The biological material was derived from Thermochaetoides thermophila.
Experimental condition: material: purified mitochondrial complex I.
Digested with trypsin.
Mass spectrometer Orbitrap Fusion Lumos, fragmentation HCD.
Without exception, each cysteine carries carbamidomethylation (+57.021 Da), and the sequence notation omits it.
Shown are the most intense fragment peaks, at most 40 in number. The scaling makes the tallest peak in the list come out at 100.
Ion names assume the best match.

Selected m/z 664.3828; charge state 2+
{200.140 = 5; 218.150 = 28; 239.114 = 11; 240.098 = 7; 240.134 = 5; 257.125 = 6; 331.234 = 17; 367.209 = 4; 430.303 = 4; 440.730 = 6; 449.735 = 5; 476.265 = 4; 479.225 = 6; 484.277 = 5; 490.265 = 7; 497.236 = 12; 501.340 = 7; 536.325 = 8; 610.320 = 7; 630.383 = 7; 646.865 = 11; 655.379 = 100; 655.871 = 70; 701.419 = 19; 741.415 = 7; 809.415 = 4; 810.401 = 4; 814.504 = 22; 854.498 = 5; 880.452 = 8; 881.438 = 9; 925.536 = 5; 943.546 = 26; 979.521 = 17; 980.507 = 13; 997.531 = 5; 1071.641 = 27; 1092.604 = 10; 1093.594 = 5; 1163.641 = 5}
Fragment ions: 218.15 y_2 +AK; 331.23 y_3 +I; 430.30 y_4 +V; 501.34 y_5 +A; 630.38 y_6 +E; 701.42 y_7 +A; 814.50 y_8 +L; 943.55 y_9 +E; 1071.64 y_10 +K; 536.33 y_10++; 257.13 b_2 +QQ; 449.74 b_8++; 997.53 b_9 +V; 200.14 y_2-H2O; 925.54 y_9-H2O; 239.11 b_2-H2O; 240.10 b_2-NH3; 367.21 b_3-H2O; 497.24 b_4-NH3; 610.32 b_5-NH3; 809.42 b_7-H2O; 810.40 b_7-NH3; 880.45 b_8-H2O; 881.44 b_8-NH3; 440.73 b_8-H2O++; 979.52 b_9-H2O; 980.51 b_9-NH3; 490.27 b_9-H2O++; 1092.60 b_10-H2O; 1093.59 b_10-NH3; 1163.64 b_11-H2O; 655.38 parent-H2O++; 655.87 parent-NH3++
Peptide: QQKELAEAVIAK - confident, 99%
Formula: C58H102N16O19
Calculated mass: 1326.7507 Da
Mass error: +0.2 ppm
Intensity explained: 92%
Bonds covered: 9 of 11
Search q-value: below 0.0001
Protein: ATP synthase subunit 4 (CTHT_0003360, G0RZL3)
Residues: 204-215
Species: Chaetomium thermophilum
Measured neutral mass: 1326.751 Da
Residues whose order the peaks leave open: A11-K12